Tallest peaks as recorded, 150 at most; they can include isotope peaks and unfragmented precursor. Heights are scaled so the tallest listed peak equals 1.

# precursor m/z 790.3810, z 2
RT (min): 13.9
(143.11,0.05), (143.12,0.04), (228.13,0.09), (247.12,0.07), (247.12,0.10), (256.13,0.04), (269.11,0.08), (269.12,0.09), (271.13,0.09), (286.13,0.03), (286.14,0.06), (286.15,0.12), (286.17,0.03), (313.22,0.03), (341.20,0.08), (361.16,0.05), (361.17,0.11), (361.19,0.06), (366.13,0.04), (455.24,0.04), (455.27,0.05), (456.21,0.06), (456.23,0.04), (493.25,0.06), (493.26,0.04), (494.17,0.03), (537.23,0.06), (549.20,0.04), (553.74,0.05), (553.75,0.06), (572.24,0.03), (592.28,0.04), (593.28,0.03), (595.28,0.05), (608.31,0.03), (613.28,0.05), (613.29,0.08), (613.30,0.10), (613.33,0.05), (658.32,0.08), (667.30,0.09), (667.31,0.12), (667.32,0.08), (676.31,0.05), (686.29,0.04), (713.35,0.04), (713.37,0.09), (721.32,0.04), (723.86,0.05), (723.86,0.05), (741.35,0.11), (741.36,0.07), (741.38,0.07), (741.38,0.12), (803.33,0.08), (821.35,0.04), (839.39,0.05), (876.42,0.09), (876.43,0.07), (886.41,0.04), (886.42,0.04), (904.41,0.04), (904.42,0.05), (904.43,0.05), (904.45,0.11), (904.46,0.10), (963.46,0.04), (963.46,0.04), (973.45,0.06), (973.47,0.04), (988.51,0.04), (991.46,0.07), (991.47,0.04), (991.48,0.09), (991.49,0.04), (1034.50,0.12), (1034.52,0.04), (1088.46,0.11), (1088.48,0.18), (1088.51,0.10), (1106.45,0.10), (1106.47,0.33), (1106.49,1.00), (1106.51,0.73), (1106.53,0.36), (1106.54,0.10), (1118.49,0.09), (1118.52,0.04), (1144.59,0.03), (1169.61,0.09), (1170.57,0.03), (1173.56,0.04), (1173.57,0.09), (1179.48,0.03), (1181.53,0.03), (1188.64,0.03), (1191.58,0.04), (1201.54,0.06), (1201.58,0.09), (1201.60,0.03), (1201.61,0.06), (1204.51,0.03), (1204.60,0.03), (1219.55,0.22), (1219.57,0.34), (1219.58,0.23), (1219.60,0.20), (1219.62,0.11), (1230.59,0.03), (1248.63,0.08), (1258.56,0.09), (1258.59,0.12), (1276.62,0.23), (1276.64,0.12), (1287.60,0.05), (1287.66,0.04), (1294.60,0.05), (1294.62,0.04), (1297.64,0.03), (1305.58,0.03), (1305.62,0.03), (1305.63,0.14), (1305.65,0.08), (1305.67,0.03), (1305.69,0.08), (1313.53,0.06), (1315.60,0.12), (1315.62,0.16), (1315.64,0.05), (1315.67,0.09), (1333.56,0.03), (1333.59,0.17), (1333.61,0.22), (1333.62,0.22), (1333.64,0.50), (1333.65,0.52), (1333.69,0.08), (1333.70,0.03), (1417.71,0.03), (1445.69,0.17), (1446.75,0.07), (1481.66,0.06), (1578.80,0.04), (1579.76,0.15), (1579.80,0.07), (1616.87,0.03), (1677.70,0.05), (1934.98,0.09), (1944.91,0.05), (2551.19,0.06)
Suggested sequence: ERPTEQYSDIGGLD - 0.99
PTMs: none; Precursor mass error: +19.8 ppm; Intensity explained: 22%; Bond coverage: 9 of 13; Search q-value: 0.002; From protein: 26S proteasome regulatory subunit 6A (PSMC3, P17980); Protein's organism: Homo sapiens; Neutral mass: 1578.747 Da; Residues whose order the peaks leave open: E1-R2, P3-E5
Fragment ions:
m/z 247.12: y2
m/z 361.17: y4
m/z 676.31: y7
m/z 839.39: y8
m/z 1294.60: y12
m/z 286.15: b2
m/z 613.29: b5
m/z 741.35: b6
m/z 904.42: b7
m/z 991.46: b8
m/z 1106.47: b9
m/z 553.74: b9 2+
m/z 1219.55: b10
m/z 1333.61: b12
m/z 667.31: b12 2+
m/z 723.86: b13 2+
m/z 286.14: y3-H2O
m/z 658.32: y7-H2O
m/z 821.35: y8-H2O
m/z 1179.48: y11-H2O
m/z 269.12: b2-NH3
m/z 595.28: b5-H2O
m/z 886.41: b7-H2O
m/z 973.45: b8-H2O
m/z 1088.46: b9-H2O
m/z 1201.54: b10-H2O
m/z 1258.56: b11-H2O
m/z 1315.60: b12-H2O
m/z 713.35: a6
m/z 876.42: a7
m/z 963.46: a8
m/z 1191.58: a10
m/z 1305.62: a12
m/z 228.13: int(IGG)
m/z 366.13: int(YSD)
m/z 456.21: int(PTEQ)

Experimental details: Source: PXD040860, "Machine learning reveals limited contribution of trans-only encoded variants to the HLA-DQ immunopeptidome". The sample was obtained from Homo sapiens. Sample details: run type: fraction series; strain: IHW09061; material: HLA-homozygous B lymphoblastoid cells; medium: RPMI with 15% fetal bovine serum and sodium pyruvate; extract: HLA-DQ-bound peptides (SPVL3 antibody affinity eluate); fraction: RP-HPLC fraction 19. Protease digestion: not performed. Spectra from TripleTOF 5600.